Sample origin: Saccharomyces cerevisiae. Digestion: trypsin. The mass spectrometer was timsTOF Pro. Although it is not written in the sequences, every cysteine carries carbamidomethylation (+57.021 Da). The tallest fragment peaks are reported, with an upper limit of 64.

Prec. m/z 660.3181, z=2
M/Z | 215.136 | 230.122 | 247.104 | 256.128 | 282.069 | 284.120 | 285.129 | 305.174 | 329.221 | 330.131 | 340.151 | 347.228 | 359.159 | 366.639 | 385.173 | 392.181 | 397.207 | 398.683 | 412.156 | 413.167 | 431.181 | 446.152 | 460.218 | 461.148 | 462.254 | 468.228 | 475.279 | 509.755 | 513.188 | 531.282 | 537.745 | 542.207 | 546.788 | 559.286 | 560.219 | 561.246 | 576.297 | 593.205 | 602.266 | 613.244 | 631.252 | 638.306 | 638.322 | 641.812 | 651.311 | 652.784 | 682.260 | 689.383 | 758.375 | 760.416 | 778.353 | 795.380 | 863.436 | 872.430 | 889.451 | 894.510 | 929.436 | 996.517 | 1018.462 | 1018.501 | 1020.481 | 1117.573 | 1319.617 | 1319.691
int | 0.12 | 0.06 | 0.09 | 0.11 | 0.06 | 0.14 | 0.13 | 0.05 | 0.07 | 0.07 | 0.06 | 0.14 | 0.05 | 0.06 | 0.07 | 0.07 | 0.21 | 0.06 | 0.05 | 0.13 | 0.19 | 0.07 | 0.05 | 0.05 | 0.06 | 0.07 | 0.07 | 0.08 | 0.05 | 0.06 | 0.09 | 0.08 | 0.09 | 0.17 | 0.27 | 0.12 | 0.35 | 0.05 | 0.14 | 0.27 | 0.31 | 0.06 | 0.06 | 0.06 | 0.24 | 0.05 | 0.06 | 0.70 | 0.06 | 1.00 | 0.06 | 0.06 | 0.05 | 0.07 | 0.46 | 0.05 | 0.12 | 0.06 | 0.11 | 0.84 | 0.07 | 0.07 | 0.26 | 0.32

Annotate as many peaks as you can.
{"284.12": "b3-H2O", "329.22": "y3-H2O", "330.13": "int. EEA", "347.23": "y3", "413.17": "b4-H2O", "431.18": "b4", "462.25": "y4", "509.76": "y9(2+)", "542.21": "b5-H2O", "559.29": "y10(2+)", "560.22": "b5", "576.30": "y5", "613.24": "b6-H2O", "631.25": "b6", "651.31": "parent-H2O(2+)", "689.38": "y6", "760.42": "y7", "872.43": "y8-NH3", "889.45": "y8", "1018.50": "y9", "1117.57": "y10"}

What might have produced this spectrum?
DSVEEAINDSIK 99%

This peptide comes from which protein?
UBX domain-containing protein 7 (UBX7, P38349), residues 8 to 19.

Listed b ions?
b4, b5 and b6.